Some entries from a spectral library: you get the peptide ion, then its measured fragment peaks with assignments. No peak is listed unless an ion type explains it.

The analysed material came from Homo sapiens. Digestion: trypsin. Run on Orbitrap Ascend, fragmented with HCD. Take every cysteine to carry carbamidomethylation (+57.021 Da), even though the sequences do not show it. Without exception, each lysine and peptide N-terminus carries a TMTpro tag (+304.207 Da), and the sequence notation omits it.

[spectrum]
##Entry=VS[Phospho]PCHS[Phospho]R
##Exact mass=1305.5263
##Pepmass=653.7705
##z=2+
ProductMz    height       ion
=============================
   175.12         6        y1
   244.14         6  y2-H3PO4
   376.29         5        a1
   381.20         8  y3-H3PO4
   404.28         8        b1
   473.30        45  b2-H3PO4
   604.78       100 parent-H3PO4++
   638.28        50  y5-H3PO4
   736.26         6        y5
Probability correct: 0.99

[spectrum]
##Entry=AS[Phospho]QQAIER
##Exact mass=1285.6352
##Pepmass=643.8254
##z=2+
ProductMz    height       ion
=============================
   158.09         1    y1-NH3
   175.12        10        y1
   304.16         2        y2
   376.25         3        b1
   417.24         2        y3
   445.27         3  b2-H3PO4
   488.28         2        y4
   573.33         2  b3-H3PO4
   594.84       100 parent-H3PO4++
   634.82         2 parent-H2O++
   701.39         2  b4-H3PO4
   744.40         3        y6
   772.43         4  b5-H3PO4
   813.42         2  y7-H3PO4
   870.40         1        b5
   885.51         2  b6-H3PO4
  1014.56         3  b7-H3PO4
Probability correct: 0.99

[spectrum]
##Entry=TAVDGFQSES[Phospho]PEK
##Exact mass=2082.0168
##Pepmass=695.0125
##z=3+
ProductMz    height       ion
=============================
   120.08        87 immonium F
   199.11         6 internal PE-CO
   227.10         5 internal PE
   305.21         7   tag ion
   339.21        33      y3++
   373.72        38 y4-H3PO4++
   406.26        13        b1
   451.32        58        y1
   477.30        29        b2
   548.37        20        a3
   562.35        15    y2-H2O
   576.37        34        b3
   580.36        35        y2
   677.41        58        y3
   691.39        43        b4
   746.44        20  y4-H3PO4
   748.42       100        b5
   867.49        24        a6
   875.48        14  y5-H3PO4
   895.48        52        b6
   962.51        24  y6-H3PO4
   995.55         5        a7
  1023.54        34        b7
  1110.58         8        b8
  1308.64        13 b10-H3PO4
Probability correct: 0.99